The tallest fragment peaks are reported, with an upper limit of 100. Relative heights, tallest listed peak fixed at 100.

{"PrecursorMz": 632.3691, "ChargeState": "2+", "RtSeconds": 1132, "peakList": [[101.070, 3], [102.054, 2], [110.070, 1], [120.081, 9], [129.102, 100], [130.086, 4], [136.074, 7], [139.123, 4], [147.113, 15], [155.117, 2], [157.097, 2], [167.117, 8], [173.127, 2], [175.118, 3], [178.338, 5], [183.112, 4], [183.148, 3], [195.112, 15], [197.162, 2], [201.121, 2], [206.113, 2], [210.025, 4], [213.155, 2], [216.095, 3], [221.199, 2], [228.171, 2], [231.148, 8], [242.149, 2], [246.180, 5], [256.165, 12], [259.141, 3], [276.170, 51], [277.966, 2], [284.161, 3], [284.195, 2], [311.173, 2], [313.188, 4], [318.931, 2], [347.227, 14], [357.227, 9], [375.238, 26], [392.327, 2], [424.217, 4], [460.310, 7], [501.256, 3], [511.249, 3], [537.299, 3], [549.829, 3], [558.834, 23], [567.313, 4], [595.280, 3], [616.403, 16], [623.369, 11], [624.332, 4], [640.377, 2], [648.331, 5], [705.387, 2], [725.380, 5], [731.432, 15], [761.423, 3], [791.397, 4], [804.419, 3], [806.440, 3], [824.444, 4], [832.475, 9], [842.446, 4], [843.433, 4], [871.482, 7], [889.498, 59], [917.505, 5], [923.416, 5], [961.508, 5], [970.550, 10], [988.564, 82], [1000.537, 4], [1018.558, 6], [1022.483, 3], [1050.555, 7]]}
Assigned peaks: 120.081 Imm-F; 129.102 y1-H2O; 130.086 y1-NH3; 147.113 y1; 157.097 int. VG; 228.171 y2-H2O; 246.180 y2; 259.141 b2-NH3; 276.170 b2; 347.227 y3; 357.227 b3-H2O; 375.238 b3; 460.310 y4; 549.829 y11-H2O^2; 558.834 y11^2; 616.403 y6; 623.369 p-H2O^2; 648.331 b6; 731.432 y7; 804.419 b8; 832.475 y8; 871.482 y9-H2O; 889.498 y9; 917.505 b9; 970.550 y10-H2O; 988.564 y10; 1000.537 b10-H2O; 1018.558 b10
Candidate sequences:
1) FKVGTDGVITVK - 99%
Modified residues: none | Formula: C58H98N14O17 | Mass error: +0.2 ppm | Matched intensity: 73% | Cleavages seen: 10 of 11 | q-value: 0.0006 | Protein's organism: Homo sapiens

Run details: The specimen is from Homo sapiens. Conditions of this sample: material: sperm; extract: acid-extracted protamines, gel bands of protamine 1 and 2. The protein sample was treated with trypsin for digestion. The mass spectrometer used for acquisition was Orbitrap Fusion Lumos.